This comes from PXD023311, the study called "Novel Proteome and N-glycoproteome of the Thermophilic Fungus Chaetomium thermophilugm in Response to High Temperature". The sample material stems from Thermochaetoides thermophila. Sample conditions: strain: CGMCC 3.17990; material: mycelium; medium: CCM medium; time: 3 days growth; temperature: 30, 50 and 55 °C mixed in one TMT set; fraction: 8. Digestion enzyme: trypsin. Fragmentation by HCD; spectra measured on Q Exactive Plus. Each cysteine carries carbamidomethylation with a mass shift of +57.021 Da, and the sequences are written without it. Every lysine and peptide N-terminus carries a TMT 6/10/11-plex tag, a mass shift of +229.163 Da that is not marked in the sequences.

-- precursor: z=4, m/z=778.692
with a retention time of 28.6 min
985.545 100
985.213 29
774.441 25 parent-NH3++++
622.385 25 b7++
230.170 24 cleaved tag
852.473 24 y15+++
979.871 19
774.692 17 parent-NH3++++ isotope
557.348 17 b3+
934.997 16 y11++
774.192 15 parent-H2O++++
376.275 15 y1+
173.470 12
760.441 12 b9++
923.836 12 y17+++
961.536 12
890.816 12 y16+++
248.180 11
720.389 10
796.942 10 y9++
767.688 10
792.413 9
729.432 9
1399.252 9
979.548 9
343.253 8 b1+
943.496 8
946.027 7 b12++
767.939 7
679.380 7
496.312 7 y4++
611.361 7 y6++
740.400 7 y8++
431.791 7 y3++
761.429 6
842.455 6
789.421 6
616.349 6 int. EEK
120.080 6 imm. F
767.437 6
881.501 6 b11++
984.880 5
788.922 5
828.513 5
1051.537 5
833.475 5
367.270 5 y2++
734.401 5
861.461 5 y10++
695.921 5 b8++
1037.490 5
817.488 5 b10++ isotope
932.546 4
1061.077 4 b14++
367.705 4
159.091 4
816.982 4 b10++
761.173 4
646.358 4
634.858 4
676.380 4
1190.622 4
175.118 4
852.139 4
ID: LVDITKDFEIEETEEEKK
Confidence: 0.99
Modified residues: only the fixed ones; Backbone bonds with an ion: 13 of 17; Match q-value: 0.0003; Species: Chaetomium thermophilum; Neutral mass: 3110.739 Da; Order taken from the database: I4-D7, T13-E14